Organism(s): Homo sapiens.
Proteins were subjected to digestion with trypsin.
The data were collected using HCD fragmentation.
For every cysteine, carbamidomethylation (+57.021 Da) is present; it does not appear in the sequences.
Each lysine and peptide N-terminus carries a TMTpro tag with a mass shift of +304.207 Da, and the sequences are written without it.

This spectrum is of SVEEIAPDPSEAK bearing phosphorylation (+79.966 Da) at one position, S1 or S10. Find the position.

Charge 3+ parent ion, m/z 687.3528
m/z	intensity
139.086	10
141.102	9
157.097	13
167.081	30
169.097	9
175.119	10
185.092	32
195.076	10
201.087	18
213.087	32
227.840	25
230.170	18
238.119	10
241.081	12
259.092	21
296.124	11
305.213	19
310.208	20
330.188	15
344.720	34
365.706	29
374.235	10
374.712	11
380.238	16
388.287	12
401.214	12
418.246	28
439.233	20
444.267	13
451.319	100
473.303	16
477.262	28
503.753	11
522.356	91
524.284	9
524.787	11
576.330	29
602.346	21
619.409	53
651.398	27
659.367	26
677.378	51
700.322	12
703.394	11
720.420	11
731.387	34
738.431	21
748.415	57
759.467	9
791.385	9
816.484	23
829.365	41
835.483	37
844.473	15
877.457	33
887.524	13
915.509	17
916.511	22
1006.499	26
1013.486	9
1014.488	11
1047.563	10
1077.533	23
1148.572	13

Putting the modification on S1 matches y5^2 at 418.246, b4 at 829.365 and y5 at 835.483; putting it on S10 does not. The modification lies on S1, hence S[+79.9663]VEEIAPDPSEAK.

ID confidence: 0.99
Peak identities:
cleaved tag 305.213
y5^2 418.246
y1 451.319
b2-H3PO4 473.303
y2 522.356
y7^2 524.284
y7^2 M+1 524.787
b3-H3PO4 602.346
y3 651.398
b3 700.322
y4-H2O 720.420
b4-H3PO4 731.387
y4 738.431
b4 829.365
y5 835.483
b5-H3PO4 844.473
b6-H3PO4 915.509
b6 1013.486
b6 M+1 1014.488
y7 1047.563